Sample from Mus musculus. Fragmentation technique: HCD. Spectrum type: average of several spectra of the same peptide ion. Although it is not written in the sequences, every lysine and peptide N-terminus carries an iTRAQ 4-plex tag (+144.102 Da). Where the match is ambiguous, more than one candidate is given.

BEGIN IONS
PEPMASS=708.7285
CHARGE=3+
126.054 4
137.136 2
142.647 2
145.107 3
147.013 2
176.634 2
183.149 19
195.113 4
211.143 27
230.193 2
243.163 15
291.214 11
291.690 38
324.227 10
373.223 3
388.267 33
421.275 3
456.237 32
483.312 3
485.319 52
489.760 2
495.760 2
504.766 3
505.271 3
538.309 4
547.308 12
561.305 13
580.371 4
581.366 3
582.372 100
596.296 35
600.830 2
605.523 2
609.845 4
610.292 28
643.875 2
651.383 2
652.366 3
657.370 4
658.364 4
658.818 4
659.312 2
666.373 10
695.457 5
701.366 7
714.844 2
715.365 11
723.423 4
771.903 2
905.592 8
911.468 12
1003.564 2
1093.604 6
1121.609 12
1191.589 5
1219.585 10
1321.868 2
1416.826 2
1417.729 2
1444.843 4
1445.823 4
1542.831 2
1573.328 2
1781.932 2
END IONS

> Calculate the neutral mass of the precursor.
2123.164 Da, found by subtracting 1.00728 from the m/z and multiplying the difference by 3.

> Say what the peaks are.
mz,ion
291.21,y(1)
388.27,y(2)
485.32,y(3)
243.16,y(3) 2+
582.37,y(4)
291.69,y(4) 2+
695.46,y(5)
905.59,y(7)
373.22,b(2)
658.36,b(4)
1219.59,b(9)
610.29,b(9) 2+
658.82,b(10) 2+
715.37,b(11) 2+
771.90,b(12) 2+
911.47,b(7)-H3PO4
456.24,b(7)-H3PO4 2+
504.77,b(8)-H3PO4 2+
1121.61,b(9)-H3PO4
561.31,b(9)-H3PO4 2+
666.37,b(11)-H3PO4 2+
1191.59,a(9)
183.15,int. PI-CO
195.11,int. PP
211.14,int. PI
324.23,int. IPL
421.28,int. PIPL
145.11,whole tag
505.27,b(8)-H3PO4 2+ 13C
659.31,b(10) 2+ 13C

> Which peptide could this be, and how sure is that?
LDERPSS(+79.97)PIPLLPPPK
Posterior probability: 0.85
Not ruled out: LDERPS(+79.97)SPIPLLPPPK - 0.15
The peaks do not settle the modification site.